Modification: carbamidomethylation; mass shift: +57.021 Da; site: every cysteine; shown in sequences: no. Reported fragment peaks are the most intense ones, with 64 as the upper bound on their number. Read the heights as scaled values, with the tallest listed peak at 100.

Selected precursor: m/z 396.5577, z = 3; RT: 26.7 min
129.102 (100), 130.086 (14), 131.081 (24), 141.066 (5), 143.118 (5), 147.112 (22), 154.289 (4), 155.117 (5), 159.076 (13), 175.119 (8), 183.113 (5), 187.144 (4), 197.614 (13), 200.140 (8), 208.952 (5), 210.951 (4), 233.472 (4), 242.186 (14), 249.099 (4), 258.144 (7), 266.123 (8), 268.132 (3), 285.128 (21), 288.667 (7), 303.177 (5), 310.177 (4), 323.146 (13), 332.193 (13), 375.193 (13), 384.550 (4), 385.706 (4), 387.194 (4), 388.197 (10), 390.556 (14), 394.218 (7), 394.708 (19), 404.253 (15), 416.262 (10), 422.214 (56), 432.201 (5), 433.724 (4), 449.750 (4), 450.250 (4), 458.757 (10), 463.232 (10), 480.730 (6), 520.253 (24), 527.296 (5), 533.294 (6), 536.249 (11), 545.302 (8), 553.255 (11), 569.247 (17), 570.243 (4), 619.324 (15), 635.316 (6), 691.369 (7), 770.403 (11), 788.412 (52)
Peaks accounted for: [(129.102, "y1-H2O"), (130.086, "y1-NH3"), (131.081, "a2"), (141.066, "b2-H2O"), (147.112, "y1"), (159.076, "b2"), (242.186, "y2-H2O"), (258.144, "y5-H2O++"), (385.706, "y8-H2O++"), (390.556, "p-H2O+++"), (394.708, "y8++"), (404.253, "y4"), (449.750, "y9-H2O++"), (450.250, "y9-NH3++"), (458.757, "y9++"), (533.294, "y5"), (691.369, "y7"), (770.403, "y8-H2O"), (788.412, "y8")]
Proposed peptide: GTLKPGTESGLK
Probability correct: 99%
Modified residues: none
Molecular formula: C51H90N14O18
Calculated mass: 1186.6558 Da
Precursor error: -3.8 ppm
Share of listed intensity explained: 48%
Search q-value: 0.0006
Measured neutral mass: 1186.651 Da
Order taken from the database: G1-T2, G6-T7, S9-L11

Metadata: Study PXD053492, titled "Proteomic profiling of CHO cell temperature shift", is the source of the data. The sample was taken from Cricetulus griseus. Sample conditions: strain: CHO-K1 (monoclonal antibody producing); material: cells; medium: SFM-II; treatment: temperature shift to 31 °C. Peptides were generated by digestion with trypsin. How were the spectra acquired? On Orbitrap Eclipse, using HCD.